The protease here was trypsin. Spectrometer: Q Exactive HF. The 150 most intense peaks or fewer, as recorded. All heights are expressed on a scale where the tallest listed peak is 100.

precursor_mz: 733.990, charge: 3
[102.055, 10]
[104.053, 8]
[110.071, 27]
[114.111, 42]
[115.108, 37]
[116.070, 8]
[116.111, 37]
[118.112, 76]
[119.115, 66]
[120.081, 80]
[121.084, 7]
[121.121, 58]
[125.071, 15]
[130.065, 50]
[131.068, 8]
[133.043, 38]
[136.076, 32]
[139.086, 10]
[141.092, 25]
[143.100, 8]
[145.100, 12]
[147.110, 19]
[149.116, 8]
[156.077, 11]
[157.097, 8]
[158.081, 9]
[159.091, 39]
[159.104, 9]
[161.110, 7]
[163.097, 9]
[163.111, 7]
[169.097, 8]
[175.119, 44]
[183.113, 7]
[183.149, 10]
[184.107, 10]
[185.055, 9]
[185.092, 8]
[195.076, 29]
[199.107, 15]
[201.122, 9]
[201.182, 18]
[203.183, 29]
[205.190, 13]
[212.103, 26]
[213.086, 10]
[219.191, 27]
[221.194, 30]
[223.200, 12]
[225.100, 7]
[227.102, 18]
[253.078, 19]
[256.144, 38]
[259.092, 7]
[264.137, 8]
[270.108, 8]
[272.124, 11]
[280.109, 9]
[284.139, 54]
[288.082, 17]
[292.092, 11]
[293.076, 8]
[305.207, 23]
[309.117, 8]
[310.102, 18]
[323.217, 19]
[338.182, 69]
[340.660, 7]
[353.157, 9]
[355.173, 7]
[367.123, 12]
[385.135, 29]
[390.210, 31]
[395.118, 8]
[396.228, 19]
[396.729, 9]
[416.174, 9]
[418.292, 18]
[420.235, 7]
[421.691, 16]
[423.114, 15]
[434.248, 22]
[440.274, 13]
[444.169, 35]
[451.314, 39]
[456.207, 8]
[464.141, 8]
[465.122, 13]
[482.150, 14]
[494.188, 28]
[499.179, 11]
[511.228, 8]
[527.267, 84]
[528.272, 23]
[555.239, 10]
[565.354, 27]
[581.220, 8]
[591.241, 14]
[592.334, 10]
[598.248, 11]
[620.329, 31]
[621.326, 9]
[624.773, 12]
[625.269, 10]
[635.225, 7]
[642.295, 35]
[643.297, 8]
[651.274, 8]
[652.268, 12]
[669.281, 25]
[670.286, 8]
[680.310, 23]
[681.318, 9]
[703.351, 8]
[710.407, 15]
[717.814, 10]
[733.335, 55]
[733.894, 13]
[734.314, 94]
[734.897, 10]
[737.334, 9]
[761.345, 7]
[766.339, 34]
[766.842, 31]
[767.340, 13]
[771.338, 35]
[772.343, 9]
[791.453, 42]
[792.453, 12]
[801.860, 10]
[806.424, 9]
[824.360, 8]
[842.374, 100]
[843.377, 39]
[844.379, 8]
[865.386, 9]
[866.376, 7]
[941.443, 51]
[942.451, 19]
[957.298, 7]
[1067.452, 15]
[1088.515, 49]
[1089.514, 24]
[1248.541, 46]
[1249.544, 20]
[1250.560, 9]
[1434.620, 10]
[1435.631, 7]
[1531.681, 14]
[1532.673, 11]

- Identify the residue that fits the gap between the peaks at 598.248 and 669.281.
  The gap equals 71.033 and corresponds to alanine (A), which has a residue mass of 71.037.

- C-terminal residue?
  R (arginine).

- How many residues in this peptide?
  Length: 19 residues.

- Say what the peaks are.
  175.119 y1 +R, 390.210 y3 +SQ, 527.267 y4 +H, 264.137 y4++, 642.295 y5 +D, 771.338 y6 +E, 842.374 y7 +A, 421.691 y7++, 941.443 y8 +V, 1088.515 y9 +F, 1248.541 y10 +C(+57.02), 624.773 y10++, 1434.620 y11 +W, 717.814 y11++, 1531.681 y12 +P, 801.860 y13++ +A, 212.103 b2 +NP, 499.179 b5 +DGD, 598.248 b6 +V, 669.281 b7 +A, 766.339 b8 +P, 824.360 y7-H2O, 195.076 b2-NH3, 309.117 b3-H2O, 310.102 b3-NH3, 367.123 b4-NH3, 482.150 b5-NH3, 581.220 b6-NH3, 651.274 b7-H2O, 184.107 a2, 169.097 AP internal, 185.092 PD-CO internal, 213.086 PD internal, 225.100 HS internal, 256.144 PW-CO internal, 270.108 PDG internal, 272.124 GDV internal, 284.139 PW internal, 288.082 DGD internal, 353.157 HSQ internal, 355.173 APW internal, 385.135 PDGD internal, 444.169 PWC(+57.02) internal, 494.188 WC(+57.02)F internal, 555.239 PDGDVA internal, 591.241 PWC(+57.02)F internal, 761.345 PWC(+57.02)FVA internal, 102.055 imm E, 110.071 imm H, 133.043 imm C(cam), 159.091 imm W, 114.111 reporter, 115.108 reporter, 116.111 reporter, 118.112 reporter, 119.115 reporter, 121.121 reporter, 528.272 y4 isotope, 625.269 y10++ isotope, 643.297 y5 isotope, 670.286 b7 isotope, 767.340 b8 isotope, 772.343 y6 isotope, 843.377 y7 isotope, 844.379 y7 2nd isotope, 942.451 y8 isotope, 1089.514 y9 isotope, 1249.544 y10 isotope, 1435.631 y11 isotope, 1532.673 y12 isotope

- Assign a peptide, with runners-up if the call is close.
  NPDGDVAPWC(+57.02)FVAEDHSQR, probability 99%

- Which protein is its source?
  Kringle domain-containing protein (C7M84_022361, A0A423U6X0), residues 644 to 662; number of other genes with the same peptide: 1.

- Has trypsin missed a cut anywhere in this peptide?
  No.